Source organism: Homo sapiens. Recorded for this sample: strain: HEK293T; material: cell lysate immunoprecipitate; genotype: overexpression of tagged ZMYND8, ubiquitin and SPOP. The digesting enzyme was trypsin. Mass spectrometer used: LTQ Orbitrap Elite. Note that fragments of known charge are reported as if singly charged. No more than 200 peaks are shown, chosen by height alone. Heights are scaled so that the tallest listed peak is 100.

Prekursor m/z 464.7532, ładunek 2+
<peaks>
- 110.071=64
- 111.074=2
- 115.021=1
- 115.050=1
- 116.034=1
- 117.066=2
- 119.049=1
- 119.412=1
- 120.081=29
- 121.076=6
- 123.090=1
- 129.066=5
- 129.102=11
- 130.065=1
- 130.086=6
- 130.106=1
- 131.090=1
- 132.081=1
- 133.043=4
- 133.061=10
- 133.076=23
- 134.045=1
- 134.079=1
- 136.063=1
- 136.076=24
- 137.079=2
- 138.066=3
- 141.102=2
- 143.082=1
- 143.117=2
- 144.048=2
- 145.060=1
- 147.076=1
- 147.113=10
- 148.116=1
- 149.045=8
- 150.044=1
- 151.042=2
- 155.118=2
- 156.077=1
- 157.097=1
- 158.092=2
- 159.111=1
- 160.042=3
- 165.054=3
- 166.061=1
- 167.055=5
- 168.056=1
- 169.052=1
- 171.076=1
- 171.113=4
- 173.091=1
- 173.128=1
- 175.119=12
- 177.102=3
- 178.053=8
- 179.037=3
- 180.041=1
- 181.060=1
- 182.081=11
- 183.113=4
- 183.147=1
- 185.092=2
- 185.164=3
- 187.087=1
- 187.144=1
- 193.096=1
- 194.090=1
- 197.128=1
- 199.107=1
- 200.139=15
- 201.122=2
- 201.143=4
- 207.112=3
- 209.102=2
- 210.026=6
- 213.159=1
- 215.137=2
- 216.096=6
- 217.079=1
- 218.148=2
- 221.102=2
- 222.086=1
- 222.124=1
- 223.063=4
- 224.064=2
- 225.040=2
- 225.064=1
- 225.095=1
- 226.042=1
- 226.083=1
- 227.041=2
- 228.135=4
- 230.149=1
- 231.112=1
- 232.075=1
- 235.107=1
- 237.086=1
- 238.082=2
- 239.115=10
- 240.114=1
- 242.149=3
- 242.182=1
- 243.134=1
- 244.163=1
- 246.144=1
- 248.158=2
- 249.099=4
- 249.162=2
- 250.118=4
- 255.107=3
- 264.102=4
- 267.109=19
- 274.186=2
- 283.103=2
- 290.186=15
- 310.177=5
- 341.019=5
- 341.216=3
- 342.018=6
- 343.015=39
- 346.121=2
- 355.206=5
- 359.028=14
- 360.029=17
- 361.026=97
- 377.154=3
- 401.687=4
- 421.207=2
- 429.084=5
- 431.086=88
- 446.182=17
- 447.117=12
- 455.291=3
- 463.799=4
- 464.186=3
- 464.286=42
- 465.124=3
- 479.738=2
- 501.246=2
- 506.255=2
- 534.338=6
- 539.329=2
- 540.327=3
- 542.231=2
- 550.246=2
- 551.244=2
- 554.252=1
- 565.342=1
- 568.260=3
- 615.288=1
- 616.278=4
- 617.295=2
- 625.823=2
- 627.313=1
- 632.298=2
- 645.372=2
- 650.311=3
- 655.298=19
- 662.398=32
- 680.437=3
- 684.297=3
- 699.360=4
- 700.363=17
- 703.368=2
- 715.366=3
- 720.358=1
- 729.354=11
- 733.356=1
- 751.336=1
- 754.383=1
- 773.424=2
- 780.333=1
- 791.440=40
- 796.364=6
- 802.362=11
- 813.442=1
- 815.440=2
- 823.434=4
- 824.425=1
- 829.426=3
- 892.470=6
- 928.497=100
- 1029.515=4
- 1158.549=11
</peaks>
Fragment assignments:
175.119  y1 +R
274.186  y2 +V
534.338  y4 +FI
662.398  y5 +Q
791.440  y6 +E
267.109  b2 +HE
542.231  b4 +QF
754.383  b6 +IV
158.092  y1-NH3
645.372  y5-NH3
773.424  y6-H2O
249.099  b2-H2O
377.154  b3-H2O
239.115  a2
928.497  parent
110.071  imm. H
120.081  imm. F
111.074  imm. H M+1
Possible peptides:
1. HEQFIVR: 99%
Elemental formula: C42H65N13O11 | Calculated monoisotopic mass: 927.4926 Da | Backbone bonds with an ion: 6 of 6 | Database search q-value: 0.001 | Protein: Fragile X messenger ribonucleoprotein 1 (FMR1, Q06787) | Residues: 220-226 | Protein's organism: Homo sapiens | Neutral mass: 927.492 Da | Peptide ends: one end was not made by the enzyme